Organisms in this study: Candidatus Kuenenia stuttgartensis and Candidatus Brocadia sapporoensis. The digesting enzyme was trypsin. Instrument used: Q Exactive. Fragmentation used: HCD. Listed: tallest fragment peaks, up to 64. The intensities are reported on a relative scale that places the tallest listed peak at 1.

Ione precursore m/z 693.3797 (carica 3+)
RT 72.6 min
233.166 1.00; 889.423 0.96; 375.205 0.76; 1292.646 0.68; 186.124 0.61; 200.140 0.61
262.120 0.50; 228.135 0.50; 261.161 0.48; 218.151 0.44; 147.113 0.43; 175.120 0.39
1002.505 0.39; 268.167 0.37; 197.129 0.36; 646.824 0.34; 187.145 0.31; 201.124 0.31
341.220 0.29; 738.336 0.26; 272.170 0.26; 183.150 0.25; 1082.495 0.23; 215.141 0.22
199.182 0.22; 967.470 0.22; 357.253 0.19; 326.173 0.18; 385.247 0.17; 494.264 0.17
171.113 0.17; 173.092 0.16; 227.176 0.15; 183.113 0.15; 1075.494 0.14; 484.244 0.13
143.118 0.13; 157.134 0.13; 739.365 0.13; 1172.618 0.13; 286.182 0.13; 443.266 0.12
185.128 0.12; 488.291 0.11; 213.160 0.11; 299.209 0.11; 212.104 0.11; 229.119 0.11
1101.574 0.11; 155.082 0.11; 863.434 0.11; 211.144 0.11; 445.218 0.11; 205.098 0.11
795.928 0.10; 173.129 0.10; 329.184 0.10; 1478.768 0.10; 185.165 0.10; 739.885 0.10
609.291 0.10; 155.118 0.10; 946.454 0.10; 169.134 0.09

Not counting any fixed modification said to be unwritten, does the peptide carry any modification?
Nope.

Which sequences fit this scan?
IFNLLGKPIDTKEDFEAK
Probability correct: 99%
Other contenders: nothing close

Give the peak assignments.
147.11 is y1; 200.14 is y2-H2O; 201.12 is y2-NH3; 218.15 is y2; 233.17 is a2; 261.16 is b2; 299.21 is internal LGK; 326.17 is internal PID; 329.18 is y3-H2O; 341.22 is internal NLL; 375.21 is b3; 484.24 is y8²⁺; 488.29 is b4; 494.26 is y4; 609.29 is y5; 646.82 is y11²⁺; 738.34 is y6; 795.93 is y14²⁺; 967.47 is y8; 1082.50 is y9; 1292.65 is y11
Probable second peptide in the scan: ITAVLPYYGYAR (2+), giving 175.12 is y1; 215.14 is b2; 385.25 is b4; 889.42 is y7; 1002.51 is y8; 1101.57 is y9; 1172.62 is y10